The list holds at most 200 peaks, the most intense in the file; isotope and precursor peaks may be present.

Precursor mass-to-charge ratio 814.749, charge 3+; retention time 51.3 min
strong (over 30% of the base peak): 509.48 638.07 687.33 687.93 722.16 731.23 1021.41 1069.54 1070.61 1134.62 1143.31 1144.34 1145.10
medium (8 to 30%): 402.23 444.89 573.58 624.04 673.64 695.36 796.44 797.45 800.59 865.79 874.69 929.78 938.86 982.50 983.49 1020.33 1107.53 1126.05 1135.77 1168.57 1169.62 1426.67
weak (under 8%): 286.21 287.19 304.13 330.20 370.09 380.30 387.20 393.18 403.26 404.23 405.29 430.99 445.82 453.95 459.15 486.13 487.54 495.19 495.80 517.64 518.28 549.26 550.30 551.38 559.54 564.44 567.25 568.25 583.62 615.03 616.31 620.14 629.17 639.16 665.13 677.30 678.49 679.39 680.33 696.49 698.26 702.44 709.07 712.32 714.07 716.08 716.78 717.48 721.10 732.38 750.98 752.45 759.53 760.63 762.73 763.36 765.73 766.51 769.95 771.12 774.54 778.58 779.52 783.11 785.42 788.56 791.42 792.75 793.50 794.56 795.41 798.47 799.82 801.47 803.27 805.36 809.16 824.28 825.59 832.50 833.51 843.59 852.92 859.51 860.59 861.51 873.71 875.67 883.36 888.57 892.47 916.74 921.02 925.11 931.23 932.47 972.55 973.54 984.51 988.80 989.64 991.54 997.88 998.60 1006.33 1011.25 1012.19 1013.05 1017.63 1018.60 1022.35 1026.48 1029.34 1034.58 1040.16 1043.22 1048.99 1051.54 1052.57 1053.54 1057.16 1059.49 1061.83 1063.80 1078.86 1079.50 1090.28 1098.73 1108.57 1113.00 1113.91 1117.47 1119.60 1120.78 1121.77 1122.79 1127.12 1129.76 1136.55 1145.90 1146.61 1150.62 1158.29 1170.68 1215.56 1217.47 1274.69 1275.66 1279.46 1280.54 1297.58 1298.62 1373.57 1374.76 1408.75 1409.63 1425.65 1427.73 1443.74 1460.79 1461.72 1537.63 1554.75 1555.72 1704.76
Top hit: [+229.1629]-GDK[+229.1629]EEQEVSWTQYTQR
Conf.: 0.99
Theoretical neutral mass: 2441.2229 Da; Share of listed intensity explained: 50%; Cleavages seen: 13 of 15; Protein: Rho GTPase-activating protein 4 (ARHGAP4, P98171); Position in protein: 471-486; Taxon: Homo sapiens; Order not fixed by the main ion series: G1-D2, K3-E4
Matched peaks:
ion	m/z
y3	404.23
y4	567.25
y5	695.36
y6	796.44
y7	982.50
y8	1069.54
y9	1168.57
y10	1297.58
y11	1425.65
y12	1554.75
y14^2+	1021.41
b2	402.23
b4	888.57
b4^2+	444.89
b5	1017.63
b5^2+	509.48
b6^2+	573.58
b7^2+	638.07
b8^2+	687.33
b9^2+	731.23
b11^2+	874.69
b12^2+	938.86
b13^2+	1020.33
b14^2+	1070.61
b15^2+	1134.62
y3-NH3	387.20
y4-NH3	550.30
y8-H2O	1051.54
b9-H2O^2+	722.16
b12-H2O^2+	929.78
a4	860.59
b11-H2O^2+ or b11-NH3^2+	865.79
b15-NH3^2+ or b15-H2O^2+	1126.05
b2 13C	403.26
y4-NH3 13C	551.38
y4 13C	568.25
y5 13C	696.49
b5 13C	1018.60
y10 13C	1298.62

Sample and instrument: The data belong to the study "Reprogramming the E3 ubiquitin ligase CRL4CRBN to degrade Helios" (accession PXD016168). Taxonomy: Homo sapiens. Proteolysis was carried out with trypsin. Measured on Orbitrap Fusion Lumos (CID). MS2 resolution: low (0.5 m/z tolerance).